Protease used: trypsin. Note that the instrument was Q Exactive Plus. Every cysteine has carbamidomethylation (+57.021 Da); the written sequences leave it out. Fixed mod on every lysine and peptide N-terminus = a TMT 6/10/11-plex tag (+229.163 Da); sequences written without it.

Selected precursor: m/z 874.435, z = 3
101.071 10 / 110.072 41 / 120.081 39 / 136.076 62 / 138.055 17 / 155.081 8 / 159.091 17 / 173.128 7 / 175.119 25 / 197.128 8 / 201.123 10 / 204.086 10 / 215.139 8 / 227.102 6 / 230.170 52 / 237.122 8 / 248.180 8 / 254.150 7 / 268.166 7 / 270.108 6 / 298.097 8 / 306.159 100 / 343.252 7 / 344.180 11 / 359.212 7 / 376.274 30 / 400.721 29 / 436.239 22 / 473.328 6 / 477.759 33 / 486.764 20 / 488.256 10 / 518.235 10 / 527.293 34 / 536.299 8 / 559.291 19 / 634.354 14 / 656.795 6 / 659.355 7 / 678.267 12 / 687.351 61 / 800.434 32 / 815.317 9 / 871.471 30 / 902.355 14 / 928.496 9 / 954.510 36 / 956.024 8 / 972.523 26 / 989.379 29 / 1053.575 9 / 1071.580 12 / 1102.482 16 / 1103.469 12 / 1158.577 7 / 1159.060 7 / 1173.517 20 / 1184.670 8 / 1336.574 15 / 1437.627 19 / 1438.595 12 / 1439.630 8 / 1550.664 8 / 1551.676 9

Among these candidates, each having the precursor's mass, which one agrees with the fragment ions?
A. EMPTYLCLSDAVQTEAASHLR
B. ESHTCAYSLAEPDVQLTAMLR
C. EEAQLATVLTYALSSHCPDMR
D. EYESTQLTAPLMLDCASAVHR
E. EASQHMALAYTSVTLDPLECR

Option C. The counts of b and y ions that match are 2 for A, 2 for B, 21 for C, 2 for D and 2 for E.

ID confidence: 99%
Marked peaks:
y1+: 175.119
y2+: 306.159
y4+: 518.235
y5+: 678.267
y6+: 815.317
y7+: 902.355
y8+: 989.379
y9+: 1102.482
y10+: 1173.517
y11+: 1336.574
y12+: 1437.627
b1+: 359.212
b2+: 488.256
b3+: 559.291
b4+: 687.351
b5+: 800.434
b6+: 871.471
b7+: 972.523
b8+: 1071.580
b9+: 1184.670
b19++: 1158.577
b7-H2O+: 954.510
b8-H2O+: 1053.575
a4+: 659.355
int(TV-CO): 173.128
int(LT-H2O): 197.128
int(TV): 201.123
int(LT): 215.139
int(HC): 298.097
immonium Q: 101.071
immonium H: 110.072
immonium Y: 136.076
whole tag: 230.170